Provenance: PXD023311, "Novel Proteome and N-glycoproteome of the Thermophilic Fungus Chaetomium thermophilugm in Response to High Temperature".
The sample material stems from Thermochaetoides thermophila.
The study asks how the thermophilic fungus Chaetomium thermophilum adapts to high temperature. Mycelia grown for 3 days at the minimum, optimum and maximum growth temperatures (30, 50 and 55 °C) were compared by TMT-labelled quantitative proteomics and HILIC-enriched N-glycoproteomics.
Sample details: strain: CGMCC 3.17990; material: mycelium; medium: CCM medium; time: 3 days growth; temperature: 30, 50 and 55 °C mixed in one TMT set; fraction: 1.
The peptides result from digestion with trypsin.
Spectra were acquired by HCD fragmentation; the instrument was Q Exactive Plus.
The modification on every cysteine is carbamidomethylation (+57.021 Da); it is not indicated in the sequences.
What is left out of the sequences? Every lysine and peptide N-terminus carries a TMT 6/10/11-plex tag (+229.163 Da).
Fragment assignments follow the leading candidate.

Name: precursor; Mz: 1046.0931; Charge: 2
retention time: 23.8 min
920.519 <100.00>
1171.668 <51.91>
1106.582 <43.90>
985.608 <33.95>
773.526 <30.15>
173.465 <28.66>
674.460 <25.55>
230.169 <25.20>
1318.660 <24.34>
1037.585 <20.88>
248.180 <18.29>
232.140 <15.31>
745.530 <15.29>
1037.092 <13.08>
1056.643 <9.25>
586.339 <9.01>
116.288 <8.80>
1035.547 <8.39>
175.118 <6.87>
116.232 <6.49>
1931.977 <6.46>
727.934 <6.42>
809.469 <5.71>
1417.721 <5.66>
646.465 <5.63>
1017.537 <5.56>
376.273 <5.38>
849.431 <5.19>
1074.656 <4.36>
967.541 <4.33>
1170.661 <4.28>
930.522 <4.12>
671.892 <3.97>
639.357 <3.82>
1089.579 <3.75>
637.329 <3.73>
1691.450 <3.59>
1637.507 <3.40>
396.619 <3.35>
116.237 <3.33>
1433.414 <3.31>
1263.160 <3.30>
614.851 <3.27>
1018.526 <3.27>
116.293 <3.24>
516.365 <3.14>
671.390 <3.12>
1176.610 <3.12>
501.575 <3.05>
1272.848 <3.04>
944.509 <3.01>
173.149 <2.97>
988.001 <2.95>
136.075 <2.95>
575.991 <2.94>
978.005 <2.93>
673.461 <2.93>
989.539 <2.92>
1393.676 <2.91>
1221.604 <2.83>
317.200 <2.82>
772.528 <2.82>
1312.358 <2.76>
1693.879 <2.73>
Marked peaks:
ion	m/z
y8	920.519
b7	1171.668
y10	1106.582
b5	985.608
b3	773.526
b2	674.460
whole tag	230.169
y12	1318.660
p-17^2+	1037.585
y2	232.140
a3	745.530
p-18^2+	1037.092
b6	1056.643
b7^2+	586.339
y9	1035.547
y1	175.118
b10^2+	727.934
b11^2+	809.469
y13	1417.721
a2	646.465
y9-18	1017.537
b13^2+	930.522
b9^2+ isotope	671.892
y5	637.329
b8^2+	614.851
y9-17	1018.526
b9^2+	671.390
imm Y	136.075
y11	1221.604
b1	317.200
Ranking:
1) SKVPDAN[+0.9840]GILYLEGR [high]
PTMs: deamidation on N7
Calculated monoisotopic mass: 2090.1778 Da
Intensity explained: 75%
Protein: Xaa-Pro aminopeptidase (CTHT_0021370, G0S3I4)
Organism: Chaetomium thermophilum
Order not fixed by the main ion series: L12-E13